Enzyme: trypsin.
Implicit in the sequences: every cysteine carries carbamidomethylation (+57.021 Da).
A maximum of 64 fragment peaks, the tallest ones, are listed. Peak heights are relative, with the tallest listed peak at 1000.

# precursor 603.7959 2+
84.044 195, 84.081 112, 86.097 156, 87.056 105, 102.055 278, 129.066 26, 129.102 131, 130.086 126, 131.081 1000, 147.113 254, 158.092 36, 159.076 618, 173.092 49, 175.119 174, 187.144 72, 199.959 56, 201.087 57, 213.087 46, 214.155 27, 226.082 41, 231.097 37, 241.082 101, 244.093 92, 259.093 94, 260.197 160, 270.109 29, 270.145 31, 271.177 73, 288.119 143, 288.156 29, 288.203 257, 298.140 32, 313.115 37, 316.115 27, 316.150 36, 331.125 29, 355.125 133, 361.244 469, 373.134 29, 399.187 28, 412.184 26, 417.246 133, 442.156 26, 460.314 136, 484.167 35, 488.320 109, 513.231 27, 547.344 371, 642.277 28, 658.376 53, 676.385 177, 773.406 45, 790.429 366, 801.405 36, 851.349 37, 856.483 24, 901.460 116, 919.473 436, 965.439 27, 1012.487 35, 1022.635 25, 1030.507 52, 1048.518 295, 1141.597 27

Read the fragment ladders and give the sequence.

For precursor m/z 603.7959 and charge 2+: neutral mass 1205.577 Da.

For the y series, read from the C-terminus and start from water plus a proton (19.018):
y1 147.113: +128.095 = K
y2 260.197: +113.084 = L/I
y3 361.244: +101.047 = T
y4 460.314: +99.070 = V
y5 547.344: +87.030 = S
y6 676.385: +129.041 = E
y7 790.429: +114.044 = N
y8 919.473: +129.044 = E
y9 1048.518: +129.045 = E
Last y -> MH+ (whole peptide): 158.07 = a mass that would fit A + S, or G + T

b series (read from the N-terminus; start 1.007, a proton):
b2 159.076: +158.069 = a mass that would fit A + S, or G + T
b3 288.119: +129.043 = E

Together the steps give [158.069 Da]EENESVTLK, with each open stretch written as its mass. L = Leu or Ile.

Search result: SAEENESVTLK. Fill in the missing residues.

158.069 Da is SA, whose residues add up to 158.069.
Whole peptide: calculated 1205.578 Da, measured 1205.577.

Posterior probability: 0.99
Annotation:
84.044,immonium E-H2O
84.081,immonium K-NH3
86.097,immonium L/I
87.056,immonium N
102.055,immonium E
129.102,y1-H2O
130.086,y1-NH3
131.081,a2
147.113,y1
159.076,b2
173.092,internal-AE-CO
201.087,internal-AE
226.082,internal-EN-H2O
231.097,internal-EE-CO
241.082,internal-EE-H2O
244.093,internal-EN
259.093,internal-EE
260.197,y2
270.109,b3-H2O
270.145,internal-SVT-H2O
288.119,b3
288.156,internal-SVT
298.140,internal-ESV-H2O
313.115,internal-NES-H2O
316.150,internal-ESV
331.125,internal-NES
355.125,internal-EEN-H2O
361.244,y3
373.134,internal-EEN
460.314,y4
547.344,y5
658.376,y6-H2O
676.385,y6
773.406,y7-NH3
790.429,y7
901.460,y8-H2O
919.473,y8
1030.507,y9-H2O
1048.518,y9